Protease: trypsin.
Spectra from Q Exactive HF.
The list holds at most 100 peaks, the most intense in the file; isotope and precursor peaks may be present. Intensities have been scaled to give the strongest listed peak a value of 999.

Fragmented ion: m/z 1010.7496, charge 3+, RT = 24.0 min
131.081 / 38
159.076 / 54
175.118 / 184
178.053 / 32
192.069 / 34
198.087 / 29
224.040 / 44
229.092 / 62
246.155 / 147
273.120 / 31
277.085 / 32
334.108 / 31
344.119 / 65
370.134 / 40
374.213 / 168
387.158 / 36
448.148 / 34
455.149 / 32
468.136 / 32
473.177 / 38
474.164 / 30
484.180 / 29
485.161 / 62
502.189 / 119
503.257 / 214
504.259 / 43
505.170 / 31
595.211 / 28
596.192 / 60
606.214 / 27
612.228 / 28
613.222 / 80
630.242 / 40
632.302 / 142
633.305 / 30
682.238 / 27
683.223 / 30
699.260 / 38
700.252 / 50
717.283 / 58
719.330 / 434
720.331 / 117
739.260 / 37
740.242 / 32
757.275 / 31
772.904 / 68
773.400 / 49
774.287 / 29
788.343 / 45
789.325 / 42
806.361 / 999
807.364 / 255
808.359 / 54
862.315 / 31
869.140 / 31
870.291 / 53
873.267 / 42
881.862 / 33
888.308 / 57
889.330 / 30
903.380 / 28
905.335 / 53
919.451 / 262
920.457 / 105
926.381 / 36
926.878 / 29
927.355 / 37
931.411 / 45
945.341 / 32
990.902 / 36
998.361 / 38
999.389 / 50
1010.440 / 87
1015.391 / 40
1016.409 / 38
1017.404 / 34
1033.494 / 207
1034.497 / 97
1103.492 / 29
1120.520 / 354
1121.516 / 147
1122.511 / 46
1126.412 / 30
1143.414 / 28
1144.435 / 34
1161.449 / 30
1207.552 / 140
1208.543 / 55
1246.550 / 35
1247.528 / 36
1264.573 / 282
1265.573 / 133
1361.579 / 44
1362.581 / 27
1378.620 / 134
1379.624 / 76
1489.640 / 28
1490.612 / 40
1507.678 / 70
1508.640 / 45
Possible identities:
1. SANNDQSGMGAGAGTGM[+15.9949]ENGSSNLSSEEQAR, 99%
Modified residues: oxidation on M17
Chemical formula: C113H184N40O54S2
Calculated monoisotopic mass: 3029.2323 Da
Share of listed intensity explained: 82%
Bonds covered: 23 of 30
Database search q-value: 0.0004
Observed mass: 3029.227 Da
Assignments: 131.081: a2, 159.076: b2, 175.118: y1, 229.092: int NN, 246.155: y2, 273.120: b3, 277.085: int M[+15.9949]E, 334.108: int GM[+15.9949]E, 344.119: int NND, 370.134: b4-NH3, 374.213: y3, 387.158: b4, 448.148: int GM[+15.9949]EN, 484.180: b5-H2O, 485.161: b5-NH3, 502.189: b5, 503.257: y4, 504.259: y4 13C, 612.228: b6-H2O, 613.222: b6-NH3, 630.242: b6, 632.302: y5, 633.305: y5 13C, 699.260: b7-H2O, 700.252: b7-NH3, 717.283: b7, 719.330: y6, 720.331: y6 13C, 757.275: b8-NH3, 774.287: b8, 788.343: y7-H2O, 789.325: y7-NH3, 806.361: y7, 807.364: y7 13C, 888.308: b9-NH3, 905.335: b9, 919.451: y8, 920.457: y8 13C, 926.381: y18-H2O++, 926.878: y18-H2O++ 13C, 945.341: b10-NH3, 990.902: y20-NH3++, 1015.391: b11-H2O, 1033.494: y9, 1034.497: y9 13C, 1103.492: y10-NH3, 1120.520: y10, 1121.516: y10 13C, 1122.511: y10 13C2, 1144.435: b13-NH3, 1161.449: b13, 1207.552: y11, 1246.550: y12-H2O, 1247.528: y12-NH3, 1264.573: y12, 1265.573: y12 13C, 1361.579: y13-NH3, 1362.581: y13-NH3 13C, 1378.620: y13, 1379.624: y13 13C, 1489.640: y14-H2O, 1490.612: y14-NH3, 1507.678: y14